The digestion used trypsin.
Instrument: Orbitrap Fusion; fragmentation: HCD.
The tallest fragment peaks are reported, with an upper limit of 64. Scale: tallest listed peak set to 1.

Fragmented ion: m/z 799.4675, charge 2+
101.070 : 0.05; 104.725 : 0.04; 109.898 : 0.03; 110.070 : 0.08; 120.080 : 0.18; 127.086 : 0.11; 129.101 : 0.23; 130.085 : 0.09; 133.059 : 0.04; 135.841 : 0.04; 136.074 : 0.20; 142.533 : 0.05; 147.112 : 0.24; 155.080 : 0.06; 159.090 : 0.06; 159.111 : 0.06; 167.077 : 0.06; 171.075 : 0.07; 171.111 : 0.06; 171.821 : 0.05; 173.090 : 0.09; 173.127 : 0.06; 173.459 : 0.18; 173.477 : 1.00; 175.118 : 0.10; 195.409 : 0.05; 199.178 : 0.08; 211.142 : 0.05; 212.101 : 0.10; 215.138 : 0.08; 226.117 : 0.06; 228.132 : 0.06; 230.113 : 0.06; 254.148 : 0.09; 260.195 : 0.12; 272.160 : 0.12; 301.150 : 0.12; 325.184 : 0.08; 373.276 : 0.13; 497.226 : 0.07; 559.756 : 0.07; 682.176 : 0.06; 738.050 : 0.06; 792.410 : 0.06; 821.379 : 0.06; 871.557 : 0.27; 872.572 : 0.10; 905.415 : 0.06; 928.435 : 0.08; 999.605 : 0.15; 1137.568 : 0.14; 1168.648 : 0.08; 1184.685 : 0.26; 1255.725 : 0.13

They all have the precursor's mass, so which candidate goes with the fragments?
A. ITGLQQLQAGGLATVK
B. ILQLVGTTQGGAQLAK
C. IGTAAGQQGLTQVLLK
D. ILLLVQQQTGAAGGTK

C = IGTAAGQQGLTQVLLK.

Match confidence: 99%
Fragment matches: y1 +K = 147.112, y2 +L = 260.195, y3 +L = 373.276, y8 = 871.557, y9 +Q = 999.605, y11 +GQ = 1184.685, y12 +A = 1255.725, b2 +IG = 171.111, b3 +T = 272.160, y1-H2O = 129.101, y1-NH3 = 130.085, b3-H2O = 254.148, b4-H2O = 325.184, GTA-H2O internal = 212.101, GTA internal = 230.113, GTAA internal = 301.150, immonium Q = 101.070